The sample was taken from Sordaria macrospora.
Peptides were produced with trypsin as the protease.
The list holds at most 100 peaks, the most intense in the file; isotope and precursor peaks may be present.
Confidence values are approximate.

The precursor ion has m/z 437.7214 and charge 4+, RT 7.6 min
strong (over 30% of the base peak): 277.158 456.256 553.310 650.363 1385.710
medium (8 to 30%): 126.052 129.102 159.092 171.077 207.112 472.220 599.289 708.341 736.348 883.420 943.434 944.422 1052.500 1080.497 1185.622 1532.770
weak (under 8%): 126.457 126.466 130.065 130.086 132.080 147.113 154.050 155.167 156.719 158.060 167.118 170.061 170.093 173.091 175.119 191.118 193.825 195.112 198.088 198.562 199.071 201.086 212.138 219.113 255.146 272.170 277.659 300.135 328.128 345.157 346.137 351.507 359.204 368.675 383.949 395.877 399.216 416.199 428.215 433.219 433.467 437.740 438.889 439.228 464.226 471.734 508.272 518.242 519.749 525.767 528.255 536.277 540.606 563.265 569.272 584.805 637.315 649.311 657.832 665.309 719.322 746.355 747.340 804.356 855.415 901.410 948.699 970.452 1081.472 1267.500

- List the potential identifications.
  QSFAENQRHPPPSPR (confidence 99%)

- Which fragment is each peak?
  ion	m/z
y1	175.119
y2	272.170
y3	359.204
y4	456.256
y5	553.310
y5++	277.158
y6	650.363
y10	1185.622
y10+++	395.877
y11++	657.832
y12	1385.710
y13	1532.770
y13++++	383.949
y14+++	540.606
y2-NH3	255.146
y5-NH3	536.277
y10-NH3++	584.805
b2-H2O	198.088
b2-NH3	199.071
b3-H2O	345.157
b3-NH3	346.137
b8-H2O	943.434
b8-NH3	944.422
b8-H2O++	472.220
b9-H2O	1080.497
b9-NH3	1081.472
precursor-H2O++++	433.219
precursor-NH3++++	433.467
int. PP-CO	167.118
int. AE-CO	173.091
int. FA-CO	191.118
int. PP	195.112
int. AE	201.086
int. FA	219.113
int. ENQR	528.255
y5++ iso1	277.659